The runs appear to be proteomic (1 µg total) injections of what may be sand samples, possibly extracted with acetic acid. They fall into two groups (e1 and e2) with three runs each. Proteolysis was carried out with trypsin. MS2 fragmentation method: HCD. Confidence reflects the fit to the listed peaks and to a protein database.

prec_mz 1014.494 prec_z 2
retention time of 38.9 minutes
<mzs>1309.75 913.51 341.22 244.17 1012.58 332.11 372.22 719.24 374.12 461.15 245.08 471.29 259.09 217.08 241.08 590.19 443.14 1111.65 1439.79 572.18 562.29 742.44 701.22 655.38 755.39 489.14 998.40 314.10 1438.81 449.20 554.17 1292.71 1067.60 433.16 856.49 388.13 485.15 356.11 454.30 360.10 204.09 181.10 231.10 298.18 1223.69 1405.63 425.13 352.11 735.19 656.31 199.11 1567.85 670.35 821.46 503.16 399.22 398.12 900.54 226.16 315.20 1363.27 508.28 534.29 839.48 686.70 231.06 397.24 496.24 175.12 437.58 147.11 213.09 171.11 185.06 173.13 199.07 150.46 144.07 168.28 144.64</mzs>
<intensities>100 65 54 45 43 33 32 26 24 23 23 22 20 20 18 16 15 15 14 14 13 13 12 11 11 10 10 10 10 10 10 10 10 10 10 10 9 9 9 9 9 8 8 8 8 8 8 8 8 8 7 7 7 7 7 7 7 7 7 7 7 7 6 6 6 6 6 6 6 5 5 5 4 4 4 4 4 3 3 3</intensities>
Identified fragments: 147.11 [y1]; 171.11 [int PT-CO]; 181.10 [int PT-H2O]; 199.07 [b2-H2O]; 199.11 [int PT]; 217.08 [b2]; 226.16 [y2-H2O]; 231.06 [int DD]; 231.10 [int EE-CO]; 241.08 [int EE-H2O]; 244.17 [y2]; 245.08 [int DE]; 259.09 [int EE]; 298.18 [y3-NH3]; 314.10 [b3-H2O]; 315.20 [y3]; 332.11 [b3]; 341.22 [int IVGA]; 356.11 [int DEE-H2O]; 360.10 [int DDE]; 372.22 [y4]; 374.12 [int DEE]; 388.13 [int EEE]; 397.24 [int PTVV]; 433.16 [a4]; 443.14 [b4-H2O]; 461.15 [b4]; 471.29 [y5]; 489.14 [int DDEE]; 503.16 [int DEEE]; 572.18 [b5-H2O]; 590.19 [b5]; 655.38 [y14++]; 701.22 [b6-H2O]; 719.24 [b6]; 742.44 [y8]; 856.49 [y9]; 913.51 [y10]; 998.40 [b9-H2O]; 1012.58 [y11]; 1111.65 [y12]; 1292.71 [y14-NH3]; 1309.75 [y14]
Leading candidate: TDDEEEPTVVGNGTIVGAPK
Confidence: high
Molecular formula: C85H138N22O35 | Calculated monoisotopic mass: 2026.9695 Da | Matched intensity: 75% | Bond coverage: 15 of 19 | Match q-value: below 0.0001 | Precursor neutral mass: 2026.973 Da | Stretches of unproven order: T1-D2, P7-T8, G13-I15